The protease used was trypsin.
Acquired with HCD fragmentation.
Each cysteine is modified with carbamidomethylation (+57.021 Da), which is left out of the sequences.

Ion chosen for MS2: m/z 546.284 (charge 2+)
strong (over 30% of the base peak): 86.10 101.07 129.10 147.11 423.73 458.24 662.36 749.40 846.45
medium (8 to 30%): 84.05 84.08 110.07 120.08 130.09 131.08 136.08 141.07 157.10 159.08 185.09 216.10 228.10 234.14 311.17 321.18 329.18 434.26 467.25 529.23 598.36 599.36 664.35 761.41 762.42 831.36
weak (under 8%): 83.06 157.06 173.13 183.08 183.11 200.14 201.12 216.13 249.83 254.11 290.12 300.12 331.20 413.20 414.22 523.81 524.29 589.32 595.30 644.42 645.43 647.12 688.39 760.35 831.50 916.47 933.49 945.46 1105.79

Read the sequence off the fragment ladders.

Taking the precursor at m/z 546.284 with its charge of 2+, we get a neutral mass of 1090.553 Da.

From a start of water plus a proton (19.018), the y ions read from the C-terminal end:
y1 147.11: +128.09 = K
y2 234.14: +87.03 = S
y3 321.18: +87.04 = S
y4 434.26: +113.08 = L/I
y6 662.36: +228.10 = a gap, perhaps D + L/I, or E + V, or M + P, or N + N
y7 749.40: +87.04 = S
y8 846.45: +97.05 = P
y9 933.49: +87.04 = S
MH+ - last y ion: 158.07 = a gap, perhaps A + S, or G + T

b series from the N-terminal end, starting value H+ (1.007):
b2 159.08: +158.07 = a gap, perhaps A + S, or G + T
b(n) 945.46: +786.38 = a gap that this step does not resolve
From: last b ion; to: whole peptide (MH+ - H2O); difference: 128.09 = K

Combined: <158.07>SPS<228.10>LSSK. These steps give only the mass of each gap. Leu and Ile weigh the same, so both are written L.

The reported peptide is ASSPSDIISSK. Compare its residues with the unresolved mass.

AS accounts for the 158.07 gap (calc. 158.069).
DI accounts for the 228.10 gap (calc. 228.111).
Total: 1090.551 Da calculated, 1090.553 Da from the precursor.

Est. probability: 99%
Assignments:
84.08,Imm-K-NH3
86.10,Imm-L/I
129.10,y1-H2O
130.09,y1-NH3
131.08,a2
141.07,b2-H2O
147.11,y1
157.10,int. SP-CO
159.08,b2
173.13,int. IS-CO
183.11,int. IS-H2O
185.09,int. SP
201.12,int. IS
216.13,y2-H2O
228.10,b3-H2O
234.14,y2
300.12,int. PSD
321.18,y3
413.20,int. PSDI
423.73,y8++
434.26,y4
458.24,y9-H2O++
467.25,y9++
662.36,y6
749.40,y7
846.45,y8
916.47,y9-NH3
933.49,y9
945.46,b10